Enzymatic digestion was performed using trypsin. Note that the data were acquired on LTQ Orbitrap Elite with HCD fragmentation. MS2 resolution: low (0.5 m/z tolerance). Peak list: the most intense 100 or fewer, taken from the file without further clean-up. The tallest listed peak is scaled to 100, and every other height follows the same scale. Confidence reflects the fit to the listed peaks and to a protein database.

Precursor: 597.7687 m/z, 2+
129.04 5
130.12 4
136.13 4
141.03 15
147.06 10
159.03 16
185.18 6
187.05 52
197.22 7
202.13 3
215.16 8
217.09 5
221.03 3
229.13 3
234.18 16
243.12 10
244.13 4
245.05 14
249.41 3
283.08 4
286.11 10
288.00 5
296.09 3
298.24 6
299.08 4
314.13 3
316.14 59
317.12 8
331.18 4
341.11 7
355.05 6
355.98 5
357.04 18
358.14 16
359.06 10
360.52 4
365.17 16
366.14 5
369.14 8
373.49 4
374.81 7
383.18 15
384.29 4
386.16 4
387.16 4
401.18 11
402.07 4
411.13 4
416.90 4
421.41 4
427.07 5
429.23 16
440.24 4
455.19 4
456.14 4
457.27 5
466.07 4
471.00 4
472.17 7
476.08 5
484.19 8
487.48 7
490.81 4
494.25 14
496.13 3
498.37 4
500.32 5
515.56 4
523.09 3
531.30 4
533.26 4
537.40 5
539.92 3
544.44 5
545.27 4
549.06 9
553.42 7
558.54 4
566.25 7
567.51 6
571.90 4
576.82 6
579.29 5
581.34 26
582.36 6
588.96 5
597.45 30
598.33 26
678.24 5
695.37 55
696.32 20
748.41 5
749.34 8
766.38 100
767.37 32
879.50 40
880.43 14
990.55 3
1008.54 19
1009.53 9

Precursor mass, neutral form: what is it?
By the relation M = (m/z − 1.00728) × 2, M is 1193.523 Da.

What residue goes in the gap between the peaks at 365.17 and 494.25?
The match is glutamate (E): gap 129.08, residue mass 129.04.

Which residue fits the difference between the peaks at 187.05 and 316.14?
Subtraction gives 129.09, which matches the residue mass of glutamate (E) (129.04).

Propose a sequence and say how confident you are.
- ADELANSEMSK (99%)

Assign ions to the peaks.
766.38,y7
316.14,b3
695.37,y6
187.05,b2
879.50,y8
767.37,y7 M+1
581.34,y5
696.32,y6 M+1
1008.54,y9
365.17,y3
159.03,a2
429.23,b4
234.18,y2
880.43,y8 M+1
494.25,y4
401.18,a4
147.06,y1
1009.53,y9 M+1
749.34,y7-NH3
582.36,y5 M+1
298.24,b3-H2O
366.14,y3 M+1
748.41,y7-H2O
500.32,b5
411.13,b4-H2O
990.55,y9-H2O

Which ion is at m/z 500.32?
What appears at m/z 500.32 is b5, namely the first 5 residues (ADELA), charge 1+.

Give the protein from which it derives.
Nucleoid-associated protein Ccel_0243 (Ccel_0243, B8I550, Ruminiclostridium cellulolyticum), residues 93 to 103.